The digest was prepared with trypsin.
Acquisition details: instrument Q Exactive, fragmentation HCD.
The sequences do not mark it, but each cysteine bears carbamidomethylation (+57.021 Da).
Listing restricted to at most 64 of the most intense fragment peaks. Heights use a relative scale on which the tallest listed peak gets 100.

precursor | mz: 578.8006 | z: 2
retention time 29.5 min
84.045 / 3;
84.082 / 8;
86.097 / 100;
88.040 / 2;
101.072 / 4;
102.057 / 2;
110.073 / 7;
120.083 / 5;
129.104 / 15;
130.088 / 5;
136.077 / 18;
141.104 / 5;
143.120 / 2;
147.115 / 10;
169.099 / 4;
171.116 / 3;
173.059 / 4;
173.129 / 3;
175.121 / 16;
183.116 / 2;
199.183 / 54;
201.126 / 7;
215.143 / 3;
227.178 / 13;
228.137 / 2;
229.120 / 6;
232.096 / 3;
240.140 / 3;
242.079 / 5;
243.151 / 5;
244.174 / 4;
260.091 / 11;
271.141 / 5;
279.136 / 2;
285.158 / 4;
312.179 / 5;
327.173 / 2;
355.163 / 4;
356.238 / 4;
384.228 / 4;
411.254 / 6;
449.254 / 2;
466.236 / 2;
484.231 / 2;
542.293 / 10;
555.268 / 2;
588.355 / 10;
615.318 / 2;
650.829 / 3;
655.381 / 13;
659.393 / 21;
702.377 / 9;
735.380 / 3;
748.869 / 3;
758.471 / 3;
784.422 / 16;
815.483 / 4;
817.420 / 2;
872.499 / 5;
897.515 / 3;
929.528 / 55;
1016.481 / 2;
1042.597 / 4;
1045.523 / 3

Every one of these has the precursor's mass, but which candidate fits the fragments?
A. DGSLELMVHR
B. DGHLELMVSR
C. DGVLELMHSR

A, namely DGSLELMVHR. Tally of matched b and y ions: 10 for A, 2 for B and 2 for C.

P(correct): 99%
Peak assignments: y1 +R at 175.121 | y2 +H at 312.179 | y3 +V at 411.254 | y4 +M at 542.293 | y5 +L at 655.381 | y6 +E at 784.422 | y7 +L at 897.515 | y7++ at 449.254 | b2 +DG at 173.059 | b3 +S at 260.091 | b3-H2O at 242.079 | b4-H2O at 355.163 | a1 at 88.040 | a3 at 232.096 | Imm-E-H2O at 84.045 | Imm-L/I at 86.097 | Imm-E at 102.057 | Imm-H at 110.073